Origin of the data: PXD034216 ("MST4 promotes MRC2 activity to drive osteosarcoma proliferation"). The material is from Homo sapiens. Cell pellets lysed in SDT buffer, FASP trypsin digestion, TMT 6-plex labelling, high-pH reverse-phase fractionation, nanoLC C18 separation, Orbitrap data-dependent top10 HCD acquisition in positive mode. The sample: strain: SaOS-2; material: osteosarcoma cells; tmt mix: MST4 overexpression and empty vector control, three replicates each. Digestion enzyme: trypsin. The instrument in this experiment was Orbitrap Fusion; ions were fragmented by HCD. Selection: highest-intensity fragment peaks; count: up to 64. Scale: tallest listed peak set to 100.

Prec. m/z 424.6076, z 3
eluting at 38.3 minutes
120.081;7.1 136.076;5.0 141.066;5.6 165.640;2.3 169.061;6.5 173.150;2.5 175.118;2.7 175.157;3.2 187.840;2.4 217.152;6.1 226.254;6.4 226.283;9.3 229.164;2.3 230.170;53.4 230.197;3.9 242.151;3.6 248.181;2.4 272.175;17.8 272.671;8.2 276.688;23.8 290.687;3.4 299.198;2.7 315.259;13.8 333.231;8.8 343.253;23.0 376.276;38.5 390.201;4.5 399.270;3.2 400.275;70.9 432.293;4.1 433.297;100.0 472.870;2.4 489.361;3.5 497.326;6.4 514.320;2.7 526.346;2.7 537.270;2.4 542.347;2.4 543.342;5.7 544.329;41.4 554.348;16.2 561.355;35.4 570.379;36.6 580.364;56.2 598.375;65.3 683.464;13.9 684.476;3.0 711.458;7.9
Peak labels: y1 +K(tmt) at 376.276 | y2 +G at 433.297 | y2²⁺ at 217.152 | y3 +Q at 561.355 | b1 +(tmt)-L at 343.253 | b2 +G at 400.275 | b3 +P at 497.326 | b4 +T at 598.375 | b5 +L at 711.458 | y3-H2O at 543.342 | y3-NH3 at 544.329 | y3-NH3²⁺ at 272.671 | b4-H2O at 580.364 | a1 at 315.259 | a4 at 570.379 | a5 at 683.464 | int(LQ) at 242.151 | cleaved tag at 230.170
Peptide candidates:
1) (tmt)-LGPTLQGK(tmt) (almost certain, 99%)
Mods: a TMT 6/10/11-plex tag on the N-terminus and a TMT 6/10/11-plex tag on K8
Formula: C52[13C]8H104N12[15N]2O15
Mass error: -0.4 ppm
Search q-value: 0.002
Protein match: Glycogen debranching enzyme (AGL, P35573)
Protein positions: 35-42
Stretches of unproven order: none